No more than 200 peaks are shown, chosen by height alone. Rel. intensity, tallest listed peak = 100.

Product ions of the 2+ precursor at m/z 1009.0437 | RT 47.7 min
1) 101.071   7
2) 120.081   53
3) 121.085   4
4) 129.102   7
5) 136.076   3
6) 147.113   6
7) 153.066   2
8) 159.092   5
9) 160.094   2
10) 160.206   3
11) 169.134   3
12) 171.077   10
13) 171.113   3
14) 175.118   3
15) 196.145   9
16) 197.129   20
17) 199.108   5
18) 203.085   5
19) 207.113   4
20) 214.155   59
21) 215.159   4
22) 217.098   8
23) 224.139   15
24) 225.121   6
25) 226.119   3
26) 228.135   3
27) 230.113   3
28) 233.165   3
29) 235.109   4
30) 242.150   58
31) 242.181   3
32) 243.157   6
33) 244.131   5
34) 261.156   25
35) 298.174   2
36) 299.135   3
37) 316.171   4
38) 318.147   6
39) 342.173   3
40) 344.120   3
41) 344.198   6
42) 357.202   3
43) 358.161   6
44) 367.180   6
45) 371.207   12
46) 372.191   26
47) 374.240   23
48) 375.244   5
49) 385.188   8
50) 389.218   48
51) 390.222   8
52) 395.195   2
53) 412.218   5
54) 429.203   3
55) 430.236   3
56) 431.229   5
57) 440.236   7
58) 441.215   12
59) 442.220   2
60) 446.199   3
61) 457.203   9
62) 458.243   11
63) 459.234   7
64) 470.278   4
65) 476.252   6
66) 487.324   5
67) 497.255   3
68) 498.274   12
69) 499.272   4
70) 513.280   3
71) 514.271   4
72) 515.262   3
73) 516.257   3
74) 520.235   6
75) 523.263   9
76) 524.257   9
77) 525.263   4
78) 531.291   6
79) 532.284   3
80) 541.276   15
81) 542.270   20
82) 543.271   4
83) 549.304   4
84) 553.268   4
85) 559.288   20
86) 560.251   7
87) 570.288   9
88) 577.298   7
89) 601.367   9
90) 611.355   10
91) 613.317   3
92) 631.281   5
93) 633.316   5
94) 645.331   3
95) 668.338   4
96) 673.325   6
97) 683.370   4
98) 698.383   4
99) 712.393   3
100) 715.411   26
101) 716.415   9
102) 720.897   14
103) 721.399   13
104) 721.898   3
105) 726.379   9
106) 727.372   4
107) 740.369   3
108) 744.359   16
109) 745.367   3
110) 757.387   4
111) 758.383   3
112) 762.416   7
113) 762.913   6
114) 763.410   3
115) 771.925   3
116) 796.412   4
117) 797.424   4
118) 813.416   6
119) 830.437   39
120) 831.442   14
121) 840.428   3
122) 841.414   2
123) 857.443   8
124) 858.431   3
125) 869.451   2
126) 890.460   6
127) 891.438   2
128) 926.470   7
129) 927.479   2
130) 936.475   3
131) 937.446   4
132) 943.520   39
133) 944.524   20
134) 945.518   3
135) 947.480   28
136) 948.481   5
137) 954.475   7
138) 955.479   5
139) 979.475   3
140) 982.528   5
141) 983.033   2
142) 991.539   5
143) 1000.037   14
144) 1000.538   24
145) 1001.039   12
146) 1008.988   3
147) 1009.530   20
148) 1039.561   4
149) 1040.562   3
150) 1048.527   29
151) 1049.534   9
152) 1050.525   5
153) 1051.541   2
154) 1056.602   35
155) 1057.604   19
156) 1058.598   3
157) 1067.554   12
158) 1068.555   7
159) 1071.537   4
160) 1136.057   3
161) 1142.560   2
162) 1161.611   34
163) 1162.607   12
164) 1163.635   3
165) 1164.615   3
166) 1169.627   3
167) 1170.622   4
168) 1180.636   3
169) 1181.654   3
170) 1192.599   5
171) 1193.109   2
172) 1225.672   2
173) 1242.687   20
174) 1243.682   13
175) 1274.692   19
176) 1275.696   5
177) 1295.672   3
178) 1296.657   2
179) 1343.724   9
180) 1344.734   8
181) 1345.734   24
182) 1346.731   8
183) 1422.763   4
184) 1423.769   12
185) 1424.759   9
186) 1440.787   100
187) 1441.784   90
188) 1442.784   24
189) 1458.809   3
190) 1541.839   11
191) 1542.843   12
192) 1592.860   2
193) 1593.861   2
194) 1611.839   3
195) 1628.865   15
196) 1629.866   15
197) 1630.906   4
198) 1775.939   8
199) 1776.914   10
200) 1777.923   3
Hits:
  QLFSTPTWLIDNNILNK (prob. 0.99)
Monoisotopic mass: 2016.0680 Da | Precursor mass error: +2.4 ppm | Share of listed intensity explained: 62% | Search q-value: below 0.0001 | Species: Cellulophaga lytica | Observed mass: 2016.073 Da
Fragment ions: 147.113: y1 | 261.156: y2 | 374.240: y3 | 487.324: y4 | 601.367: y5 | 715.411: y6 | 830.437: y7 | 943.520: y8 | 1056.602: y9 | 1242.687: y10 | 1343.724: y11 | 1440.787: y12 | 720.897: y12 2+ | 1541.839: y13 | 1628.865: y14 | 1775.939: y15 | 242.150: b2 | 389.218: b3 | 476.252: b4 | 577.298: b5 | 129.102: y1-H2O | 244.131: y2-NH3 | 698.383: y6-NH3 | 813.416: y7-NH3 | 1422.763: y12-H2O | 1423.769: y12-NH3 | 762.416: y13-H2O 2+ | 1611.839: y14-NH3 | 224.139: b2-H2O | 225.121: b2-NH3 | 371.207: b3-H2O | 372.191: b3-NH3 | 458.243: b4-H2O | 559.288: b5-H2O | 757.387: b7-H2O | 1169.627: b10-H2O | 1170.622: b10-NH3 | 101.071: a1 | 214.155: a2 | 549.304: a5 | 1000.037: parent-H2O 2+ | 171.113: int. TP-CO | 199.108: int. TP | 207.113: int. FS-CO | 217.098: int. FS-H2O | 228.135: int. NI | 235.109: int. FS | 344.120: int. DNN | 385.188: int. PTW | 457.203: int. IDNN | 498.274: int. PTWL | 611.355: int. PTWLI | 726.379: int. PTWLID | 120.081: F immonium | 159.092: W immonium | 121.085: F immonium iso1 | 215.159: a2 iso1 | 375.244: y3 iso1 | 390.222: b3 iso1 | 716.415: y6 iso1 | 721.399: y12 2+ iso1 | 721.898: y12 2+ iso2 | 762.913: y13-H2O 2+ iso1 | 763.410: y13-H2O 2+ iso2 | 831.442: y7 iso1 | 944.524: y8 iso1 | 1000.538: parent-H2O 2+ iso1 | 1001.039: parent-H2O 2+ iso2 | 1057.604: y9 iso1 | 1058.598: y9 iso2 | 1243.682: y10 iso1 | 1344.734: y11 iso1 | 1441.784: y12 iso1 | 1442.784: y12 iso2 | 1542.843: y13 iso1 | 1629.866: y14 iso1
Apparently also in the isolation window: AMLEDIAILTGGTVISEER/2 at m/z 1009.53, with 175.118: y1 | 203.085: b2 | 316.171: b3 | 520.235: y4 | 633.316: y5 | 673.325: b6 | 744.359: b7 | 857.443: b8 | 890.460: y8 | 947.480: y9 | 1048.527: y10 | 1161.611: y11 | 1274.692: y12 | 1345.734: y13 | 1458.809: y14

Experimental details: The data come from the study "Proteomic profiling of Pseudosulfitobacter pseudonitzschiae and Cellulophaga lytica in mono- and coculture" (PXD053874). Species listed for the study: Cellulophaga lytica and Pseudosulfitobacter pseudonitzschiae. The sample: material: cells from agar colonies; medium: RMAR agar (1.2% agar). Digestion of the proteins employed trypsin. MS instrument: Orbitrap Exploris 480 | fragmentation: HCD.